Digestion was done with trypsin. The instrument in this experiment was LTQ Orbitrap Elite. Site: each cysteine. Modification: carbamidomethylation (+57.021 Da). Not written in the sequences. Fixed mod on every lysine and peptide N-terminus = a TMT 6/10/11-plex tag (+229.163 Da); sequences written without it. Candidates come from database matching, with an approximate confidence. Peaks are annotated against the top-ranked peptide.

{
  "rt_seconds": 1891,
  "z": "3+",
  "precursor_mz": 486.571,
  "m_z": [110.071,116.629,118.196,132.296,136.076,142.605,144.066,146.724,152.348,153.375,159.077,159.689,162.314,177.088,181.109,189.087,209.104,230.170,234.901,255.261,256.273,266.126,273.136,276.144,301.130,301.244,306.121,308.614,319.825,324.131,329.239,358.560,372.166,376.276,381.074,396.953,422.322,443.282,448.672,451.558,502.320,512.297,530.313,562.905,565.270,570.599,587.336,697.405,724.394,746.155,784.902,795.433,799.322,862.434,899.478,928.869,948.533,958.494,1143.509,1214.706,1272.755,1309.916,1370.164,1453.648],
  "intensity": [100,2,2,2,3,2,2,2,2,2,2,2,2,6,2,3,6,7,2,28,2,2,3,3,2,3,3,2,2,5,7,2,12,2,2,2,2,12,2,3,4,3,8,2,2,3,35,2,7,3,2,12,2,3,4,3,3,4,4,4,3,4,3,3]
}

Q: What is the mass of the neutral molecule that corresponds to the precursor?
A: 1456.691 Da, found by subtracting 1.00728 from the m/z and multiplying the difference by 3.

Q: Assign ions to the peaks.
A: y2 +TG 177.088; b1 +V 329.239; b2 +N 443.282; b3 +S 530.313; b4 +G 587.336; b5 +H 724.394; b6 +A 795.433; b7 +Y 958.494; y2-H2O 159.077; a1 301.244; a3 502.320; internal HA-CO 181.109; internal HA 209.104; internal GHA 266.126; internal YH-CO 273.136; internal YH 301.130; internal HAD 324.131; internal HAY 372.166; H immonium 110.071; Y immonium 136.076; cleaved tag 230.170

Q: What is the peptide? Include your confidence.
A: VNSGHAYHADTG
Probability correct: 99%